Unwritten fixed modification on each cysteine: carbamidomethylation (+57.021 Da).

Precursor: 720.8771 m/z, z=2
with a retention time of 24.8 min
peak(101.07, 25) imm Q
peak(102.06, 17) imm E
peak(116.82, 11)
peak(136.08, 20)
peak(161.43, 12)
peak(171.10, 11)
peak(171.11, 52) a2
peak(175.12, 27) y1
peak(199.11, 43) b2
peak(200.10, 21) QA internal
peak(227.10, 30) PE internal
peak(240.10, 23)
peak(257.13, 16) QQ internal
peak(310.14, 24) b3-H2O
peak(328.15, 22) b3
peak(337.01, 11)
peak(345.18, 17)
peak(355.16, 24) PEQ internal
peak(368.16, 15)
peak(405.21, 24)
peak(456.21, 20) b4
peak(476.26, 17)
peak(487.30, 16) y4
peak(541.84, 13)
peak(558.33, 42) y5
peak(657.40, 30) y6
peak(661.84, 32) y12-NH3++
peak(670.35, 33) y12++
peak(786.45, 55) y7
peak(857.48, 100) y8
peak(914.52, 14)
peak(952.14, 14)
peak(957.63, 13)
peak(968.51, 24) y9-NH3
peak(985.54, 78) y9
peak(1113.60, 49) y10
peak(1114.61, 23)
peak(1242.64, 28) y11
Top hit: TPEQQAEVANVVR
Assignment confidence: 0.99
Calculated mass: 1439.7369 Da; Precursor error: +1.9 ppm; Explained intensity: 77%; Backbone bonds with an ion: 10 of 12; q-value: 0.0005; Observed mass: 1439.740 Da; Residues the ladder does not order: N10-V12

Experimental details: Proteolytic enzyme: trypsin. The instrument in this experiment was Q Exactive HF; ions were fragmented by HCD.